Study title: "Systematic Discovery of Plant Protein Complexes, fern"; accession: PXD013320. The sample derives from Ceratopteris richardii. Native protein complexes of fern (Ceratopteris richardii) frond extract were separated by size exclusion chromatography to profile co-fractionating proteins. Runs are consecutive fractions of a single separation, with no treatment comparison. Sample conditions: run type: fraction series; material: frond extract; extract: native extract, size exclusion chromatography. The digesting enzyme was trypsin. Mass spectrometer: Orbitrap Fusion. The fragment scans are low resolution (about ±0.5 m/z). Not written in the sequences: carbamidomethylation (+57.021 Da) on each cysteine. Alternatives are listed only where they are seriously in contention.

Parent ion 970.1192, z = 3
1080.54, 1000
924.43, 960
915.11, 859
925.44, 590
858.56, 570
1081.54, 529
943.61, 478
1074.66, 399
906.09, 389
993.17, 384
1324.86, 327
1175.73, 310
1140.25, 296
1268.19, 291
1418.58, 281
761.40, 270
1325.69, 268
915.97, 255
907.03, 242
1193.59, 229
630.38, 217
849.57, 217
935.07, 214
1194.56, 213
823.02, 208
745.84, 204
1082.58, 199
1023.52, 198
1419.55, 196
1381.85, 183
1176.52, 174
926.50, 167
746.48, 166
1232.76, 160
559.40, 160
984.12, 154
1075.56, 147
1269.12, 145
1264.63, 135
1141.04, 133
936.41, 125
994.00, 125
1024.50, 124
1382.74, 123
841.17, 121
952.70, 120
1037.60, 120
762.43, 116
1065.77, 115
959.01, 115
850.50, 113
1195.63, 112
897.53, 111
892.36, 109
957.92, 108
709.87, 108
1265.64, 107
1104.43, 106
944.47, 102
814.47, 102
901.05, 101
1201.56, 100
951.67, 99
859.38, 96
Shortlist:
* LSPFGSHSDSSDSNPEALGVYMANALNK (confidence 0.90)
Chemical formula: C124H190N34O45S; Intensity explained: 70%; Bonds covered: 12 of 27; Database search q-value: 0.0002; Source protein: NADH:flavin oxidoreductase/NADH oxidase N-terminal domain-containing protein (KP509_04G057800, A0A8T2V0P9); Taxon: Ceratopteris richardii; Neutral mass: 2907.336 Da
Assigned peaks: y5 559.40 | y6 630.38 | b14(2+) 709.87 | y14(2+) 745.84 | y7 761.40 | y7 13C 762.43 | b16(2+) 823.02 | b17(2+) 858.56 | b18-H2O(2+) 906.09 | b18(2+) 915.11 | y8 924.43 | y8 13C 925.44 | b19(2+) 943.61 | b20-H2O(2+) 984.12 | b20(2+) 993.17 | y9 1023.52 | y9 13C 1024.50 | b21(2+) 1074.66 | y10 1080.54 | y10 13C 1081.54 | b22(2+) 1140.25 | b23(2+) 1175.73 | y11 1193.59 | y11 13C 1194.56 | y24(2+) or b24(2+) 1232.76 | y12 1264.63 | y12 13C 1265.64 | b25(2+) 1268.19 | b26(2+) 1324.86 | b27(2+) 1381.85 | b14 1418.58 | b14 13C 1419.55